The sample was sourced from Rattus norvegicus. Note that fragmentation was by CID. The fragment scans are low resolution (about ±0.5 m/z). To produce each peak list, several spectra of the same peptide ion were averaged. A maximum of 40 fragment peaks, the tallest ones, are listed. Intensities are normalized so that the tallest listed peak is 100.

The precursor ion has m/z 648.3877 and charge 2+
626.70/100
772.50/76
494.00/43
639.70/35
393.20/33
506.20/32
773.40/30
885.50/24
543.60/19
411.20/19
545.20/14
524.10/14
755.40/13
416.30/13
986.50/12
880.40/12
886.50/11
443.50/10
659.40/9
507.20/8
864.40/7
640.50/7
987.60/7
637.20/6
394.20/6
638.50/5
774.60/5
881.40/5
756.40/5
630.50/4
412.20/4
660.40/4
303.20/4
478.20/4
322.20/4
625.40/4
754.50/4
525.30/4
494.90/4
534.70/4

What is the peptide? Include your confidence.
Q[Gln->pyro-Glu]VVTLLNELKR
Conf.: secure, 99%

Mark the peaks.
303.20 -> y2; 416.30 -> y3; 545.20 -> y4; 659.40 -> y5; 772.50 -> y6; 885.50 -> y7; 443.50 -> y7++; 986.50 -> y8; 494.00 -> y8++; 543.60 -> y9++; 411.20 -> b4; 524.10 -> b5; 637.20 -> b6; 880.40 -> b8; 754.50 -> y6-H2O; 755.40 -> y6-NH3; 393.20 -> b4-H2O; 506.20 -> b5-H2O; 639.70 -> prec-H2O++; 412.20 -> b4 13C; 660.40 -> y5 13C; 756.40 -> y6-NH3 13C; 773.40 -> y6 13C; 881.40 -> b8 13C; 886.50 -> y7 13C; 987.60 -> y8 13C

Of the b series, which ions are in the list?
b4, b5, b6 and b8.

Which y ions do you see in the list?
y2, y3, y4, y5, y6, y7, y8 and y9.

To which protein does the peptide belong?
3-ketoacyl-CoA thiolase A, peroxisomal (Acaa1a, P21775), residues 396 to 406; number of other genes with the same peptide: 1.